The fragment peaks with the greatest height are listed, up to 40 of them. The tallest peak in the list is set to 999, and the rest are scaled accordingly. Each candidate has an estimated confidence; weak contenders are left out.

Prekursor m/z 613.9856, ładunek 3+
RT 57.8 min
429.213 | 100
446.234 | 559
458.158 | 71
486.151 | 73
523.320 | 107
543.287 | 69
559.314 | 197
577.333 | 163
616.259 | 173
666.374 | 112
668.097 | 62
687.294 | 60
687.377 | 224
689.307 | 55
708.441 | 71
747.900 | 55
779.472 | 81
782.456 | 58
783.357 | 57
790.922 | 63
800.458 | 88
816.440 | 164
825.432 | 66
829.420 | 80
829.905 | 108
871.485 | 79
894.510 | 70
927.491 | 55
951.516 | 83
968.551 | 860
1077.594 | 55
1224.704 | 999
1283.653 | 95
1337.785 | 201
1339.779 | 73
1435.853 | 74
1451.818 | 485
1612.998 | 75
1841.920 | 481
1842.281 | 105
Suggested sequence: DGSENLAGKPALQIPSSR
Estimated probability: 99%
Mods: none
Explained intensity: 67%
Bonds covered: 10 of 17
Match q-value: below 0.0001
Source protein: WAS/WASL-interacting protein family member 2 (WIPF2, Q8TF74)
Position in protein: 102-119
Protein's organism: Homo sapiens
Measured neutral mass: 1838.935 Da
Order not fixed by the main ion series: D1-E4, G8-K9, P15-R18
Peak assignments:
y4-NH3	429.213
y4	446.234
b5-NH3	486.151
internal PALQI	523.320
y5	559.314
y11++	577.333
b6	616.259
b7	687.294
y6	687.377
y7-H2O	782.456
y7	800.458
y8	871.485
y9-NH3	951.516
y9	968.551
y12	1224.704
y13	1337.785
y14	1451.818

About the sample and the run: The sample under study is from Homo sapiens. The sample: material: esophageal biopsy. Peptides were produced with trypsin as the protease. Instrument of acquisition: timsTOF Pro 2.